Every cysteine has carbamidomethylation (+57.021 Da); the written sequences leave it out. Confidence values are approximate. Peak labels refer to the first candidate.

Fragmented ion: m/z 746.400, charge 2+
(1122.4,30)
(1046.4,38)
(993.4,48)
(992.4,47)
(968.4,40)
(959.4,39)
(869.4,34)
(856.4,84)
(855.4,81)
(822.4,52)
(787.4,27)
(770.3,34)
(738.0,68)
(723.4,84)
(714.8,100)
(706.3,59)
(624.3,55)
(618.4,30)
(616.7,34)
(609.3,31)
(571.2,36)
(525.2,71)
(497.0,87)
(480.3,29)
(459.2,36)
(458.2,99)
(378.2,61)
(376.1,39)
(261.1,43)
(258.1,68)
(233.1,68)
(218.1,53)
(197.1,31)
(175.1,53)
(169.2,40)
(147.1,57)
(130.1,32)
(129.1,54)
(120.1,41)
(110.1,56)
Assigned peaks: 110.1 (imm H), 175.1 (y1), 258.1 (b3), 458.2 (y4), 459.2 (y4 13C), 497.0 (y9++), 571.2 (y5), 855.4 (y8), 992.4 (y9)
Top candidate: SGILEHGNILPGER
Confidence in the match: 0.90
Calculated mass: 1490.7841 Da
Explained intensity: 27%
Bonds covered: 6 of 13
Neutral mass: 1490.785 Da
Residues the ladder does not order: S1-I3, L4-E5, G7-I9, P11-E13

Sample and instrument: The sample comes from Salmonella phage SPN3US. For digestion, trypsin was used. Acquired on Orbitrap Fusion Lumos. The fragment scans are low resolution (about ±0.5 m/z).